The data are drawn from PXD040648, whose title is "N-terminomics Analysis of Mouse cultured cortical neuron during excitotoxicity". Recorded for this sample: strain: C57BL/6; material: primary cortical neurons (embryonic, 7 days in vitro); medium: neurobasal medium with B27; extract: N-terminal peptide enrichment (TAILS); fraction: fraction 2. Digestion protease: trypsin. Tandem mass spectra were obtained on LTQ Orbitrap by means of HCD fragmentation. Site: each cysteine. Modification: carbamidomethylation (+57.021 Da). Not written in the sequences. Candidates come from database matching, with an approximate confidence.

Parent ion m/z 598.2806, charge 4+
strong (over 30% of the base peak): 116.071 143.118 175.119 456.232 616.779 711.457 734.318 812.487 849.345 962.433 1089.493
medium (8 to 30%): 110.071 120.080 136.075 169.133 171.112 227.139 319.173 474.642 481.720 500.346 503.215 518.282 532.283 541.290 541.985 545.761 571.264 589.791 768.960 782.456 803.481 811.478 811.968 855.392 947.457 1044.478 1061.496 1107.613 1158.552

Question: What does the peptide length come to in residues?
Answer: 21 residues in total.

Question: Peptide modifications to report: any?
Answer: Affirmative: dimethylation on the N-terminus.

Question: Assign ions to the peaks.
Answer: 175.119 (y1), 319.173 (y3), 456.232 (y4), 571.264 (y5), 734.318 (y6), 849.345 (y7), 962.433 (y8), 481.720 (y8++), 1061.496 (y9), 1158.552 (y10), 503.215 (b9++), 616.779 (b11++), 1044.478 (y9-NH3), 116.071 (a1), 110.071 (Imm-H), 120.080 (Imm-F), 136.075 (Imm-Y)

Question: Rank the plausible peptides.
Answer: [+28.0313]-DSFDDRGPSLNPVLDYDHGSR
ID confidence: 90%

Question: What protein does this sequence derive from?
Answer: Matrin-3 (Matr3, Q8K310), residues 187 to 207 (other genes whose proteins hold it: 1).